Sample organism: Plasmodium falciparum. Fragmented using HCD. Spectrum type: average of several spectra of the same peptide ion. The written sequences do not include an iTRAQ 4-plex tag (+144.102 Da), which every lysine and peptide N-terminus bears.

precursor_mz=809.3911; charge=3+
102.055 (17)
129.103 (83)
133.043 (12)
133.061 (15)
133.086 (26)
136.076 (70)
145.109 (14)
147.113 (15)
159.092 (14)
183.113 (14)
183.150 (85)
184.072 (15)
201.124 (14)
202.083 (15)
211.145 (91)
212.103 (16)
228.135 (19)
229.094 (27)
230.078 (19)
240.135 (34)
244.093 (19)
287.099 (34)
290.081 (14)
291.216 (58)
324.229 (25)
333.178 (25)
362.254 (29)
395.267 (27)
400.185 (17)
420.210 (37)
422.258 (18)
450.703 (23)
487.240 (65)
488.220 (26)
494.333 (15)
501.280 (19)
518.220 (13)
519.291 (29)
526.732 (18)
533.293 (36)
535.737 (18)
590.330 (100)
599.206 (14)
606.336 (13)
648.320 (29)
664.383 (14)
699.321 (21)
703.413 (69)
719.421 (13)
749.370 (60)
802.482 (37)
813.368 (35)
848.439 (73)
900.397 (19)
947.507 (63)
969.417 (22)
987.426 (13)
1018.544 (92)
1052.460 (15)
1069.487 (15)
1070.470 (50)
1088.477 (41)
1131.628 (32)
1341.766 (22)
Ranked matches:
  NFSLIS(+79.97)NSMTSNELLEMK [80%]
  NFSLISNS(+79.97)MTSNELLEMK [10%]
  other [10%]
The doubt is over which residue is modified.
Source protein: Multidrug resistance protein 1 (PF3D7_0523000, Q7K6A5)
Position in protein: 504-521
Peak identities (best match): 102.06 -> immonium E, 145.11 -> whole tag, 291.22 -> y1, 422.26 -> y2, 533.29 -> y3-18, 606.34 -> b4, 664.38 -> y4, 719.42 -> b5, 1069.49 -> b8-18, 1070.47 -> b8-17